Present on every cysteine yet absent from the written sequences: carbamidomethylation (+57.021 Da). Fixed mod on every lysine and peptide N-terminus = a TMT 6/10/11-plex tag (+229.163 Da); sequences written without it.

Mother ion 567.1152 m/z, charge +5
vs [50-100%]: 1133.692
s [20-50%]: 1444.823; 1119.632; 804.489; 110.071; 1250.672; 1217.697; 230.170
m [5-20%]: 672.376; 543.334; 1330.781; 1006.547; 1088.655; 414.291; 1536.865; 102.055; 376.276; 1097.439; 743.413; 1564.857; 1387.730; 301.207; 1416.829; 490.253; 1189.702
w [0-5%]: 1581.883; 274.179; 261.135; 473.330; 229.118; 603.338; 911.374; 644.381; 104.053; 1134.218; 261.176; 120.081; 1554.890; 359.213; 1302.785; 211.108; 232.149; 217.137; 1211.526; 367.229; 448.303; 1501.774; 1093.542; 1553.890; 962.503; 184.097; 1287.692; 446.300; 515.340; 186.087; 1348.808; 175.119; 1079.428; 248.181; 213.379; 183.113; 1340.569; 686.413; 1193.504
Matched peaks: 376.28 (y1+ +K), 804.49 (y5+), 1006.55 (y7+ +SD), 1119.63 (y8+ +L), 1250.67 (y9+ +M), 1387.73 (y10+ +H), 1501.77 (y11+ +N), 359.21 (b1+ +E), 490.25 (b2+ +M), 603.34 (b3+ +L), 1088.66 (b5+ +QK), 1217.70 (b6+ +E), 1330.78 (b7+ +L), 1444.82 (b8+ +N), 1581.88 (b9+ +H), 686.41 (y4-NH3+), 1564.86 (b9-NH3+), 1189.70 (a6+), 1302.79 (a7+), 1416.83 (a8+), 1553.89 (a9+), 102.06 (Imm-E), 104.05 (Imm-M), 110.07 (Imm-H), 230.17 (intact tag), 1554.89 (a9+ isotope)
Match: EMLQKELNHMLSDTGNRK
How sure: high
Calculated mass: 2830.5402 Da
Precursor error: -0.2 ppm
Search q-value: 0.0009
Protein: Protein S100-A16 (S100A16, Q96FQ6)
Neutral mass: 2830.540 Da

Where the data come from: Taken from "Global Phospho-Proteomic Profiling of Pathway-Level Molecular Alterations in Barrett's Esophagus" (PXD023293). Sample: Homo sapiens. Sample details: material: esophageal biopsy; multiplexed: Barrett's esophagus, paired adjacent normal and non-Barrett's control biopsies. Digestion enzyme: trypsin. The spectra were recorded on Q Exactive HF-X. Multiply charged fragments may be listed at their singly charged m/z, since the data were charge-deconvoluted.